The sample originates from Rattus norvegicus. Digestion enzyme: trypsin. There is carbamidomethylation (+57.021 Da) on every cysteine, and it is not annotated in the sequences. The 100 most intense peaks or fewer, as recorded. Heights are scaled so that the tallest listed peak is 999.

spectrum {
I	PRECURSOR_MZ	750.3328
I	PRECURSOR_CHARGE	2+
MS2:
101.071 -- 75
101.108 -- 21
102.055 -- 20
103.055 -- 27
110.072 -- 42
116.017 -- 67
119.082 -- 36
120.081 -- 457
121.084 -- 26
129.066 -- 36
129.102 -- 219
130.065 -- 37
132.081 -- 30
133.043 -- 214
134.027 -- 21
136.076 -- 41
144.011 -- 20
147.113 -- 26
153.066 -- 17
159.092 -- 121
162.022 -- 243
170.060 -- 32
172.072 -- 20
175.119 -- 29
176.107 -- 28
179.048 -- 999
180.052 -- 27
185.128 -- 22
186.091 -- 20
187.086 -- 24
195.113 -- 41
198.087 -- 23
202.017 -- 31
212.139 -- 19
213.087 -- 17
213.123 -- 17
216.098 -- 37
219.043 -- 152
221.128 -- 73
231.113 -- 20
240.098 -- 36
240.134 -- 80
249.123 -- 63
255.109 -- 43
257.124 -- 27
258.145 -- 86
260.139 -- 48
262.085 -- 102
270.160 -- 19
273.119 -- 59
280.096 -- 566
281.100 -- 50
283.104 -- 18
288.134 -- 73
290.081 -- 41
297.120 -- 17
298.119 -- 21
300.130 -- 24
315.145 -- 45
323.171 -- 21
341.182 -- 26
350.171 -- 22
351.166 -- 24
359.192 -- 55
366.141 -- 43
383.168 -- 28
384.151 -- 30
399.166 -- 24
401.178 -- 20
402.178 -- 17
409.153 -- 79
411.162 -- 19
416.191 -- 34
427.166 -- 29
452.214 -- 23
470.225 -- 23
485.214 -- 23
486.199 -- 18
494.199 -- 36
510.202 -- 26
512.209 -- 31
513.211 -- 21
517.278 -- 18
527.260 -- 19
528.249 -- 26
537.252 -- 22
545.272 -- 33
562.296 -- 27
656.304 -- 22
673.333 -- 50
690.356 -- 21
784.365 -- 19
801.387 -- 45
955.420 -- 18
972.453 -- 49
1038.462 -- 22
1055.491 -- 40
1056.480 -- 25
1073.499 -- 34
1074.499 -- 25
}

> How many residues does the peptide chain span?
12 residues in total.

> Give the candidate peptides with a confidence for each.
KETWQQGNTFTC [99%]

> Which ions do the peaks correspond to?
179.05 [y(1)], 280.10 [y(2)], 427.17 [y(3)], 258.15 [b(2)], 359.19 [b(3)], 545.27 [b(4)], 673.33 [b(5)], 801.39 [b(6)], 972.45 [b(8)], 1073.50 [b(9)], 537.25 [b(9) 2+], 262.09 [y(2)-H2O], 409.15 [y(3)-H2O], 510.20 [y(4)-H2O], 240.13 [b(2)-H2O], 341.18 [b(3)-H2O], 527.26 [b(4)-H2O], 528.25 [b(4)-NH3], 656.30 [b(5)-NH3], 784.37 [b(6)-NH3], 955.42 [b(8)-NH3], 1055.49 [b(9)-H2O], 1056.48 [b(9)-NH3], 101.11 [a(1)], 517.28 [a(4)], 172.07 [internal GN], 198.09 [internal NT-H2O], 216.10 [internal NT], 221.13 [internal TF-CO], 231.11 [internal TF-H2O], 249.12 [internal TF], 255.11 [internal GNT-H2O], 257.12 [internal QQ], 260.14 [internal TW-CO], 273.12 [internal GNT], 288.13 [internal TW], 300.13 [internal QGN], 315.15 [internal WQ], 350.17 [internal TFT], 401.18 [internal QGNT], 416.19 [internal TWQ], 101.07 [immonium Q], 102.06 [immonium E], 120.08 [immonium F], 133.04 [immonium C(cam)], 159.09 [immonium W], 121.08 [immonium F isotope], 180.05 [y(1) isotope], 281.10 [y(2) isotope], 1074.50 [b(9) isotope]

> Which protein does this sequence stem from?
Ig gamma-2A chain C region (Igg-2a, P20760), residues 289 to 300; the same sequence is also encoded elsewhere (other genes: 3).

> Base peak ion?
m/z 179.048 is labelled y(1), which refers to the last residue (C), charge 1+.

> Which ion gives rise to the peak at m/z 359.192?
Ion: b(3). m/z: 359.192. Corresponds to the first 3 residues (KET), charge 1+.